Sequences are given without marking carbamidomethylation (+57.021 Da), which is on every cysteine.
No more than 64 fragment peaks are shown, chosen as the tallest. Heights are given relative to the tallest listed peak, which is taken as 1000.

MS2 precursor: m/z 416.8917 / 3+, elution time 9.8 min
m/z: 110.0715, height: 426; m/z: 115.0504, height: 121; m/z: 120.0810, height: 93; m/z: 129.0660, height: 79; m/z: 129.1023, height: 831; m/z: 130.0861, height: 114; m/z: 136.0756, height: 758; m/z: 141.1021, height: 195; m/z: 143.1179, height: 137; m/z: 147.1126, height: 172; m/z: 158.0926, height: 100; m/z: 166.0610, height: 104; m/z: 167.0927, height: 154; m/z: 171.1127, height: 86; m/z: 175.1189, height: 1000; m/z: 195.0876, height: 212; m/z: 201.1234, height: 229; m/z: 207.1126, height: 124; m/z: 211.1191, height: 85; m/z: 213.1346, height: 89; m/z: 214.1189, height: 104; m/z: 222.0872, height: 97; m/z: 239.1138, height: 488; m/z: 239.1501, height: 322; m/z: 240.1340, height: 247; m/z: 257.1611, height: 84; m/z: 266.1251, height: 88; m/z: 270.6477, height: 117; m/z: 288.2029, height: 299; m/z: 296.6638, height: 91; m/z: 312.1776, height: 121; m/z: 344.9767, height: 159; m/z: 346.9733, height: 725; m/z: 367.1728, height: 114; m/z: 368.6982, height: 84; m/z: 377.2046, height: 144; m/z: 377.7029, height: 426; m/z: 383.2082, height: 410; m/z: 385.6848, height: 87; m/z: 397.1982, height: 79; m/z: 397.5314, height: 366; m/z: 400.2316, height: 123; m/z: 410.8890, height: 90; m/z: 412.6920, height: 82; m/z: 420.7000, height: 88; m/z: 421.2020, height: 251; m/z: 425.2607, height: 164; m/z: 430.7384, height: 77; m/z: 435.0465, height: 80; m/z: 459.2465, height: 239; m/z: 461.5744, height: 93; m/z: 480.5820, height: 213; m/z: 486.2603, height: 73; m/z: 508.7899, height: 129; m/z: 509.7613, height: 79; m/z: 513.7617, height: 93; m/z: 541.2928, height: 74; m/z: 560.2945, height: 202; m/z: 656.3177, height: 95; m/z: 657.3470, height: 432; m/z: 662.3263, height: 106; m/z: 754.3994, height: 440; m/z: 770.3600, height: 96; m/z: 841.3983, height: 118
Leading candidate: THQKPPTFHR - almost certain, 99%
Mods: none
Molecular formula: C56H85N19O14
Calculated monoisotopic mass: 1247.6523 Da
Matched intensity: 37%
Cleavages seen: 9 of 9
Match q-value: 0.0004
Order not shown by the fragments: none
Matched peaks:
110.0715	Imm-H
120.0810	Imm-F
158.0926	y1-NH3
175.1189	y1
211.1191	a2
239.1138	b2
296.6638	b5²⁺
312.1776	y2
367.1728	b3
368.6982	y6-H2O²⁺
377.7029	y6²⁺
383.2082	y9³⁺
410.8890	p-H2O³⁺
459.2465	y3
560.2945	y4
657.3470	y5
754.3994	y6

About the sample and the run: The sample was obtained from Phaffia rhodozyma. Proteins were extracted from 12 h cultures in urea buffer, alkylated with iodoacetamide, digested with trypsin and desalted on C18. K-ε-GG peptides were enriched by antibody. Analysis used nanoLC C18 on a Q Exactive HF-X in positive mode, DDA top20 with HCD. Recorded for this sample: strain: CBS 6938; material: cells; time: 12 h culture; extract: K-ε-GG ubiquitin remnant peptide enrichment. Protein digestion was performed with trypsin. The fragmentation method was HCD, and the measurements were made on Q Exactive HF-X.